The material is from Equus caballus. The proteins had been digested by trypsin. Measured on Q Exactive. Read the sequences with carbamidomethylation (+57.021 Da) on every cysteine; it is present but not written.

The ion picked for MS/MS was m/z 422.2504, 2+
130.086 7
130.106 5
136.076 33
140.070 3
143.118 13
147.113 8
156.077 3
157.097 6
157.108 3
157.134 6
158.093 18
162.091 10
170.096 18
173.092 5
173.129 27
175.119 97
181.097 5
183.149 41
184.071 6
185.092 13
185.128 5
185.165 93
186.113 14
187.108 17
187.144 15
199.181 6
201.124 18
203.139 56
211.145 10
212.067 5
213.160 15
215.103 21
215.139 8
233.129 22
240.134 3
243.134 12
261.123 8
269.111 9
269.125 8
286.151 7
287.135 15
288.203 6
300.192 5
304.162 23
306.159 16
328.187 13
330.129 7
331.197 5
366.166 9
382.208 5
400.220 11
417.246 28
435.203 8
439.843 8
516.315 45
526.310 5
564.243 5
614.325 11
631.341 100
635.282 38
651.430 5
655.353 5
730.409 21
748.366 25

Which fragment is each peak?
ion	m/z
y1	175.119
y2	304.162
y3	417.246
y4	516.315
y5	631.341
y6	730.409
b2	213.160
b3	328.187
y1-H2O	157.108
y1-NH3	158.093
y2-H2O	286.151
y2-NH3	287.135
y3-NH3	400.220
a2	185.165
a3	300.192
internal VD-CO	187.108
internal VD	215.103
internal LE-CO	215.139
internal LE	243.134

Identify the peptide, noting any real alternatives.
LVDVLER (very high, 99%)